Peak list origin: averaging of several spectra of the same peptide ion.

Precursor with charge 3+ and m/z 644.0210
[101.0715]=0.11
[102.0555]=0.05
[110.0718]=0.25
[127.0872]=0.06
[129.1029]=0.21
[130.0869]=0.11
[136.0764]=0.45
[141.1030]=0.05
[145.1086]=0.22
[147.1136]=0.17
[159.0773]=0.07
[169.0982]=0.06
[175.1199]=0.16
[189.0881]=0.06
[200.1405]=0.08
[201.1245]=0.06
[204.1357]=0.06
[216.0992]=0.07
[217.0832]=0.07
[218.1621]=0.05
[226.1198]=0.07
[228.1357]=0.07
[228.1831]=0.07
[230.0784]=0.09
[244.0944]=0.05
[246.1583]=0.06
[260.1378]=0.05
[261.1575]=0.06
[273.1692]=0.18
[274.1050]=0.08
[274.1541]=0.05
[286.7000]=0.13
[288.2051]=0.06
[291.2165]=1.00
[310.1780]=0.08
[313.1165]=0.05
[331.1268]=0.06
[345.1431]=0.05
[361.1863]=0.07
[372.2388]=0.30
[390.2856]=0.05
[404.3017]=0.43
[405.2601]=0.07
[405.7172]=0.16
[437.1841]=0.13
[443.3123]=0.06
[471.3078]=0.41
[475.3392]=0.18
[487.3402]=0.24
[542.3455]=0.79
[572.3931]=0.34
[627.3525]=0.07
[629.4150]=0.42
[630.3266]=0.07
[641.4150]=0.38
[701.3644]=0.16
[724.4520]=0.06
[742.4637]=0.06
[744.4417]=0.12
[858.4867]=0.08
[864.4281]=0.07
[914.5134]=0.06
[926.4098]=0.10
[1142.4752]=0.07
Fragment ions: 291.2165 is y1+, 404.3017 is y2+, 475.3392 is y3+, 572.3931 is y4+, 286.7000 is y4++, 629.4150 is y5+, 744.4417 is y6+, 858.4867 is y7+, 273.1692 is b1+, 372.2388 is b2+, 471.3078 is b3+, 542.3455 is b4+, 641.4150 is b5+, 742.4637 is b6+, 914.5134 is b8+, 724.4520 is b6-H2O+, 443.3123 is a3+, 141.1030 is internal PA-CO, 159.0773 is internal TG, 169.0982 is internal PA, 201.1245 is internal VT, 216.0992 is internal TN, 226.1198 is internal GPA, 230.0784 is internal ND, 274.1050 is internal TGD, 313.1165 is internal TND-H2O, 331.1268 is internal TND, 101.0715 is imm(Q), 145.1086 is intact tag
Putative peptide: (+144.10)-QVVAVTGDGTNDGPALK(+144.10), probability 99%
PTMs: an iTRAQ 4-plex tag on the N-terminus and an iTRAQ 4-plex tag on K17; Molecular formula: C77[13C]6H140N22[15N]2O28; Theoretical neutral mass: 1929.0411 Da; Share of listed intensity explained: 62%; Bond coverage: 14 of 16; Order not shown by the fragments: G7-D8, G9-T10

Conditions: The analysed material came from Plasmodium falciparum. Fragmentation was carried out by HCD.